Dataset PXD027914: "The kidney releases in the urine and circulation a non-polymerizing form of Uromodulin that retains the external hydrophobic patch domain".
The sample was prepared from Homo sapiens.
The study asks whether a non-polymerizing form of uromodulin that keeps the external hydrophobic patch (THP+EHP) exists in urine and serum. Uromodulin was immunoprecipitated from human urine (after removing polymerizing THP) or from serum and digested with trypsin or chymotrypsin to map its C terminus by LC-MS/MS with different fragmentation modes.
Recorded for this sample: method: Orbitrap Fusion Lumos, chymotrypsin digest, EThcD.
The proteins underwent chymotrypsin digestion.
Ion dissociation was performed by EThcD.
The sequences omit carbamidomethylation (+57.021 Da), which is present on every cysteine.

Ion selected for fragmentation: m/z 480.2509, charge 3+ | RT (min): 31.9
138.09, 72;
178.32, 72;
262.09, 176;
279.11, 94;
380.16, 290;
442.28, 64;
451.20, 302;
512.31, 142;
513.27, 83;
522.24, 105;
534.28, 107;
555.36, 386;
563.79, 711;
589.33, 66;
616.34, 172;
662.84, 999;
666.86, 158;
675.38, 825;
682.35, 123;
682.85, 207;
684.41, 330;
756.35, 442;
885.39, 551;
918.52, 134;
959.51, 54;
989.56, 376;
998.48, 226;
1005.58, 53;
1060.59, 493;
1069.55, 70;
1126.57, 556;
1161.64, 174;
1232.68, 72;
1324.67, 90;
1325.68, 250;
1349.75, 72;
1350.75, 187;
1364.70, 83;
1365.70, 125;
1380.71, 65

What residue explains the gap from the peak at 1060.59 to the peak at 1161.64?
The observed gap, 101.05, agrees with the residue mass of threonine (T), 101.05.

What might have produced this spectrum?
TCTAAHPELKTPL
Certainty: 99%
Could also be: n/a

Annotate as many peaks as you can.
262.09 = b2, 279.11 = c2, 380.16 = c3, 442.28 = z4, 451.20 = c4, 522.24 = c5, 555.36 = z5, 563.79 = c10 2+, 589.33 = y11 2+, 662.84 = c12 2+, 684.41 = z6, 756.35 = c7, 885.39 = c8, 918.52 = z8, 989.56 = z9, 998.48 = c9, 1005.58 = y9, 1060.59 = z10, 1126.57 = c10, 1161.64 = z11, 1324.67 = c12

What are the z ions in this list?
z4, z5, z6, z8, z9, z10 and z11.